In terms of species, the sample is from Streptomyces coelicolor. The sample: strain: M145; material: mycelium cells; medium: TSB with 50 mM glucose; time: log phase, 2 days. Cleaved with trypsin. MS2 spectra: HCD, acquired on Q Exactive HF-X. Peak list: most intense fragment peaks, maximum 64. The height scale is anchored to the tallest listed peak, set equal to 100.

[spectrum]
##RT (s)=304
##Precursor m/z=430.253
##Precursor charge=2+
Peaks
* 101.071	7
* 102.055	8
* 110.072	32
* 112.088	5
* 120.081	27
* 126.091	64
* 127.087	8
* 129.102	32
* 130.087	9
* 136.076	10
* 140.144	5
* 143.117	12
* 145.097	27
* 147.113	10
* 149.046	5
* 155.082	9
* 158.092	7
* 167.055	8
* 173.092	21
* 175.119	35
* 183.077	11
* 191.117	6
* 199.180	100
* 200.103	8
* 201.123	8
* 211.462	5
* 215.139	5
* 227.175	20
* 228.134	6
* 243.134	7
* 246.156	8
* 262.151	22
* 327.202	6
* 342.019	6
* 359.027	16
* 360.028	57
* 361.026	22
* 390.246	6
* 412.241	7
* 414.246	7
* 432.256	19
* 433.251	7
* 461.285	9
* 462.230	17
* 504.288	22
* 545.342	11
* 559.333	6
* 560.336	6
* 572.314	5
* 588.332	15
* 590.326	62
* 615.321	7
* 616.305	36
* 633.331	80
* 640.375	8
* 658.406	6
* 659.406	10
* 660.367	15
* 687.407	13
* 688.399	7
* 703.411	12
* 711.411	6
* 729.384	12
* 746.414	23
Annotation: 175.119 -> y1 +R | 262.151 -> y2 +S | 433.251 -> y3 +K[Carbamyl] | 504.288 -> y4 +A | 633.331 -> y5 +E | 746.414 -> y6 +I | 227.175 -> b2 +II | 158.092 -> y1-NH3 | 615.321 -> y5-H2O | 616.305 -> y5-NH3 | 729.384 -> y6-NH3 | 199.180 -> a2 | 102.055 -> imm. E | 112.088 -> imm. R-NH3
Matches:
  IIEAK[Carbamyl]SR (0.90)
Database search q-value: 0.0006
Taxon: Streptomyces coelicolor